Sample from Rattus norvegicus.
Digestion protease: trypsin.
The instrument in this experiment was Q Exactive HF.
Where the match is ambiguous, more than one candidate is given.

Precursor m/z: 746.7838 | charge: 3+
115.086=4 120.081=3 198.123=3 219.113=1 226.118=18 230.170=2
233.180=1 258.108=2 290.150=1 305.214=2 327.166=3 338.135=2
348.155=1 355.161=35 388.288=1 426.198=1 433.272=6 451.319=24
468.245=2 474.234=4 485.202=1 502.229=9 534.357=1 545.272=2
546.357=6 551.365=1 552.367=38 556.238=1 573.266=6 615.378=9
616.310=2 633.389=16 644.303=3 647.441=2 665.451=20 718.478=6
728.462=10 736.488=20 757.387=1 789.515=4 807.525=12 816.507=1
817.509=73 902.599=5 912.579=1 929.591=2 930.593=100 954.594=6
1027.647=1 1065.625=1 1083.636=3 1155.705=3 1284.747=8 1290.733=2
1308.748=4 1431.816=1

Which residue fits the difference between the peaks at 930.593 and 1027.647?
A difference of 97.054 is observed; it matches proline (P), residue mass 97.053.

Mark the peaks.
| m/z | ion |
|---|---|
| 451.319 | y1 +K(+304.21) |
| 552.367 | y2 +T |
| 665.451 | y3 +L |
| 736.488 | y4 +A |
| 807.525 | y5 +A |
| 954.594 | y6 +F |
| 1083.636 | y7 +E |
| 1308.748 | y9 +PQ |
| 433.272 | b1 +(+304.21)-Q |
| 546.357 | b2 +L |
| 633.389 | b3 +S |
| 817.509 | b5 +IA |
| 930.593 | b6 +L |
| 1027.647 | b7 +P |
| 1155.705 | b8 +Q |
| 1284.747 | b9 +E |
| 1431.816 | b10 +F |
| 534.357 | y2-18 |
| 647.441 | y3-18 |
| 718.478 | y4-18 |
| 789.515 | y5-18 |
| 1065.625 | y7-18 |
| 1290.733 | y9-18 |
| 615.378 | b3-18 |
| 728.462 | b4-18 |
| 912.579 | b6-18 |
| 902.599 | a6 |
| 198.123 | PQ-28 internal |
| 219.113 | FA internal |
| 226.118 | PQ internal |
| 258.108 | QE internal |
| 290.150 | FAA internal |
| 348.155 | EFA internal |
| 355.161 | PQE internal |
| 468.245 | LPQE internal |
| 502.229 | PQEF internal |
| 573.266 | PQEFA internal |
| 644.303 | PQEFAA internal |
| 120.081 | imm(F) |
| 305.214 | tag ion |

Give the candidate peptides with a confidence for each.
(+304.21)-QLSIALPQEFAALTK(+304.21), 99%